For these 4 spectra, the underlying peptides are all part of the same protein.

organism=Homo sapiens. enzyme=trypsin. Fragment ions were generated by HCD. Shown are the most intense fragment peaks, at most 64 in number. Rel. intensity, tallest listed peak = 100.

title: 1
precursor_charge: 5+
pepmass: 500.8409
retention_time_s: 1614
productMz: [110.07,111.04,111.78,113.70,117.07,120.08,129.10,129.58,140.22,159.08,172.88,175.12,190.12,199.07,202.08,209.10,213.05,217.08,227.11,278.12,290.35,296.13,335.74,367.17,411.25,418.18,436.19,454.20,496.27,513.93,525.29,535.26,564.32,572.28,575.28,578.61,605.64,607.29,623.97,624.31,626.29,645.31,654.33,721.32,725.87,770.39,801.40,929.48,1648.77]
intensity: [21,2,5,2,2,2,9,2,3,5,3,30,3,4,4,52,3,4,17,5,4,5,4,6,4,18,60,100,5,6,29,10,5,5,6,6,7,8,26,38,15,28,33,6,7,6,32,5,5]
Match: HASASIGGSEAYRHM(ox)KFEGGVHR
Estimated confidence: 0.99
Other possibilities: none
Fragment annotation: 454.20 b5; 436.19 b5-H2O; 209.10 b2; 624.31 b7; 654.33 y6; 801.40 y7; 175.12 y1; 525.29 y5; 645.31 y17+++; 110.07 imm. H; 626.29 y16+++; 607.29 y10++; 367.17 b4; 159.08 int AS; 278.12 b3-H2O; 929.48 y8; 296.13 b3; 202.08 int GGS; 217.08 int SE; 411.25 y3; 199.07 int SE-H2O; 120.08 imm. F

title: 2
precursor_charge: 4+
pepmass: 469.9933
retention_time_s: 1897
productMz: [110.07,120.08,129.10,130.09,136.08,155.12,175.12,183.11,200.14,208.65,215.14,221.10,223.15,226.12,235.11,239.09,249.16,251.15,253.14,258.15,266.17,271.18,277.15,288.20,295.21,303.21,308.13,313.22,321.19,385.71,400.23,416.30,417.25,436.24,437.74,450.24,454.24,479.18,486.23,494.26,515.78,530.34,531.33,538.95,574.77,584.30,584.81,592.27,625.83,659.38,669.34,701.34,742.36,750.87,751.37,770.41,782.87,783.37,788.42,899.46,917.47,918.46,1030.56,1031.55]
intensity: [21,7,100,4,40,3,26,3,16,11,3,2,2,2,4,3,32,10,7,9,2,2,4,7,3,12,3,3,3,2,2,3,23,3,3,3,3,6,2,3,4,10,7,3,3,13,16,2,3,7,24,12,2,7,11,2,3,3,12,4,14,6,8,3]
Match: AKLYSM(ox)HLEEEINKR
Estimated confidence: 0.99
Other possibilities: none
Fragment annotation: 136.08 imm. Y; 249.16 int LY-CO; 175.12 y1; 669.34 y11-CH4SO++; 417.25 y3; 110.07 imm. H; 200.14 b2; 584.81 y9++ isotope; 917.47 y7; 584.30 y9++; 701.34 y11++; 788.42 y6; 303.21 y2; 751.37 y12-CH4SO++ isotope; 251.15 int HL; 530.34 y4; 1030.56 y8; 750.87 y12-CH4SO++; 659.38 y5; 515.78 y8++; 899.46 y7-H2O; 277.15 int LY; 783.37 y12++ isotope; 321.19 y5-H2O++; 313.22 b3; 295.21 b3-H2O; 782.87 y12++; 183.11 b2-NH3; 450.24 y7-H2O++; 770.41 y6-H2O; 400.23 y3-NH3; 223.15 int HL-CO; 385.71 y6-H2O++

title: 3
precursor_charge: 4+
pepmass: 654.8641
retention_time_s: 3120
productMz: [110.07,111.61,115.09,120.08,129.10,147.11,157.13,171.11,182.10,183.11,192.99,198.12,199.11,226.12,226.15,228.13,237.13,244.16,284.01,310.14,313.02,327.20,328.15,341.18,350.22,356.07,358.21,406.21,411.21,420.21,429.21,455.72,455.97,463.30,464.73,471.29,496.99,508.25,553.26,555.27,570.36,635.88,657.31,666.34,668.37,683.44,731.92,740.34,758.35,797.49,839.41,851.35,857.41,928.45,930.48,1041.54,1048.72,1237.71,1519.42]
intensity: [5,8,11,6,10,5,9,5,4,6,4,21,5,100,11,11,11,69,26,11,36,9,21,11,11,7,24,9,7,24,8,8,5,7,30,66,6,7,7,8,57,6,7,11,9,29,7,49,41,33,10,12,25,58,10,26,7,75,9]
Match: VHTSTMTVAILPQPTEINLVINPK
Estimated confidence: 0.99
Other possibilities: none
Fragment annotation: 226.12 int PQ; 1237.71 y11; 244.16 y2; 471.29 y4; 928.45 b9; 570.36 y5; 740.34 b7-H2O; 758.35 b7; 797.49 y7; 464.73 b9++; 683.44 y6; 1041.54 b10; 857.41 b8; 358.21 y3; 420.21 b8-H2O++; 198.12 int PQ-CO; 328.15 int PTE; 226.15 y2-H2O; 341.18 y3-NH3; 666.34 int PQPTEI; 237.13 b2; 310.14 int PTE-H2O; 228.13 int IN; 129.10 y1-H2O; 839.41 b8-H2O; 327.20 int NLV; 429.21 b8++; 555.27 int PTEIN; 455.72 b9-H2O++; 553.26 int PQPTE; 731.92 y13++; 657.31 b6; 508.25 b5-H2O; 171.11 int VA; 147.11 y1; 199.11 int PT; 110.07 imm. H

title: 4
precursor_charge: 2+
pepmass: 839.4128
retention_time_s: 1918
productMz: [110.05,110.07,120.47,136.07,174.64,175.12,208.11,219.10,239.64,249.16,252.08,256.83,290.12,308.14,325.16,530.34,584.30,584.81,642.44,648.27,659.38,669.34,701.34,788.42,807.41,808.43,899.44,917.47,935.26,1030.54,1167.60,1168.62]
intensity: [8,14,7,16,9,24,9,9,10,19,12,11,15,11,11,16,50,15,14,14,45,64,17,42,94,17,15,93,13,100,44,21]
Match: LYSM(ox)HLEEEINKR
Estimated confidence: 0.99
Other possibilities: none
Fragment annotation: 1030.54 y8; 807.41 p-CH4SO++; 917.47 y7; 669.34 y11-CH4SO++; 584.30 y9++; 659.38 y5; 1167.60 y9; 788.42 y6; 175.12 y1; 249.16 a2; 701.34 y11++; 530.34 y4; 136.07 imm. Y; 899.44 y7-H2O; 648.27 b5; 110.07 imm. H

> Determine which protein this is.
Peptide chain release factor 1-like, mitochondrial (MTRF1L, Q9UGC7).

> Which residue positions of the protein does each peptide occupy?
HASASIGGSEAYRHMKFEGGVHR (179-201), VHTSTMTVAILPQPTEINLVINPK (214-237), AKLYSMHLEEEINKR (293-307), LYSMHLEEEINKR (295-307).

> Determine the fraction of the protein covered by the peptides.
Residue count: 62 covered of 380 total (16%).